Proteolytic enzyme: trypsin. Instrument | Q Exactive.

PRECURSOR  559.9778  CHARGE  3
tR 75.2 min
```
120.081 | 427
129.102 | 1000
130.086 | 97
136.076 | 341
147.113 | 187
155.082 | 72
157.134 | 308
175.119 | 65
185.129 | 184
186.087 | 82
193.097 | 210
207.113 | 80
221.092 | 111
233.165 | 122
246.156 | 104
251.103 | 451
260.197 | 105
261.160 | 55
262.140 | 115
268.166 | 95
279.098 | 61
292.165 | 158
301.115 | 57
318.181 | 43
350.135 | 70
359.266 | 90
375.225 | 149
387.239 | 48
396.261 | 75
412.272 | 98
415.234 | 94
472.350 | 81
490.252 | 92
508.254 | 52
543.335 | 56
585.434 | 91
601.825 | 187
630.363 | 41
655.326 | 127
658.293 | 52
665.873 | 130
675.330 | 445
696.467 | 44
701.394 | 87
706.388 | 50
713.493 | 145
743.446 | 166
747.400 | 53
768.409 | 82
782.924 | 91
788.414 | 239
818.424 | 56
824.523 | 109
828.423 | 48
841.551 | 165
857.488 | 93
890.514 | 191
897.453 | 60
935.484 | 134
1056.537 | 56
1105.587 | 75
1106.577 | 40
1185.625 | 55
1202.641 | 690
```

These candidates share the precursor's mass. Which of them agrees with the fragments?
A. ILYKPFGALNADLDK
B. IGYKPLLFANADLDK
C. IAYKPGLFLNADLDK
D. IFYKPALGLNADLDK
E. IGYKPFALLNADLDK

Final answer: C, IAYKPGLFLNADLDK.

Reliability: 99%
Interpreted peaks: 129.102 (y1-H2O), 1202.641 (y11), 675.330 (y6), 120.081 (immonium F), 136.076 (immonium Y), 157.134 (a2), 788.414 (y7), 890.514 (b8), 147.113 (y1), 601.825 (y11(2+)), 185.129 (b2), 743.446 (b7), 292.165 (YK internal), 375.225 (y3), 935.484 (y8), 665.873 (y12(2+)), 233.165 (LF-CO internal), 262.140 (y2), 130.086 (y1-NH3), 268.166 (PGL internal), 415.234 (PGLF internal), 490.252 (y4), 782.924 (y14(2+)), 186.087 (NA internal), 1105.587 (y10), 396.261 (KPGL internal), 155.082 (PG internal), 301.115 (NAD internal), 1185.625 (y11-NH3), 261.160 (LF internal), 747.400 (y13(2+)), 318.181 (GLF internal), 630.363 (b6)